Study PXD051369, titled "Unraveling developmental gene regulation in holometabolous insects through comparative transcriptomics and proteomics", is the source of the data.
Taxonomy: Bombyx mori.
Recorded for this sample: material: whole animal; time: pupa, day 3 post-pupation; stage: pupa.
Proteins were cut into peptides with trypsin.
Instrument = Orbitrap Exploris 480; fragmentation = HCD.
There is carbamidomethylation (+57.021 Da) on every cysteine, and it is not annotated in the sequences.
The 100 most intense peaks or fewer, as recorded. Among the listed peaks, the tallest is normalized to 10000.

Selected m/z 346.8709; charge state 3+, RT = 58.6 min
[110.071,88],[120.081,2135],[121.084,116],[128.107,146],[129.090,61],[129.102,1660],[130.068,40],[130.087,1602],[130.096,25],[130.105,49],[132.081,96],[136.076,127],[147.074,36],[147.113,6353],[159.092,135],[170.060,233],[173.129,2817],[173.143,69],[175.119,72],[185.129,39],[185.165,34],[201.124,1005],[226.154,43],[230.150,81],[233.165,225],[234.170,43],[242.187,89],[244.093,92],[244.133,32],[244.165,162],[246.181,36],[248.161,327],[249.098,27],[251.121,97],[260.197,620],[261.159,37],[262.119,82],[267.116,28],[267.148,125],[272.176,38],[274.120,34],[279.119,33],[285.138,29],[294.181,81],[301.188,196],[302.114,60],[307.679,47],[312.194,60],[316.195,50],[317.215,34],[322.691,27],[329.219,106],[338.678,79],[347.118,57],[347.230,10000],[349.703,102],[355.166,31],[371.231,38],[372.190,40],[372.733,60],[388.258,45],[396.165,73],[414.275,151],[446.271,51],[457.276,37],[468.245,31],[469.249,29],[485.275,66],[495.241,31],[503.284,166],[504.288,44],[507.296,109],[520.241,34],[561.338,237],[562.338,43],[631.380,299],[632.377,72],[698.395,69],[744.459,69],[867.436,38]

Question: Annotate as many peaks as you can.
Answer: 147.113 y1 +K, 260.197 y2 +I, 388.258 y3 +Q, 503.284 y4 +D, 631.380 y5 +K, 316.195 y5++, 744.459 y6 +I, 372.733 y6++, 446.271 y7++ +F, 129.102 y1-H2O, 130.087 y1-NH3, 242.187 y2-H2O, 371.231 y3-NH3, 485.275 y4-H2O, 307.679 y5-NH3++, 267.148 a2, 233.165 int. FI-CO, 244.093 int. DQ, 261.159 int. FI, 372.190 int. KDQ, 120.081 immonium F, 121.084 immonium F 13C, 234.170 int. FI-CO 13C, 504.288 y4 13C

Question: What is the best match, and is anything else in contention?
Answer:
  FFIKDQIK	99%
Looks chimeric with: VLEHFLGPK [z=3] - 244.165 y2, 301.188 y3, 414.275 y4, 561.338 y5, 698.395 y6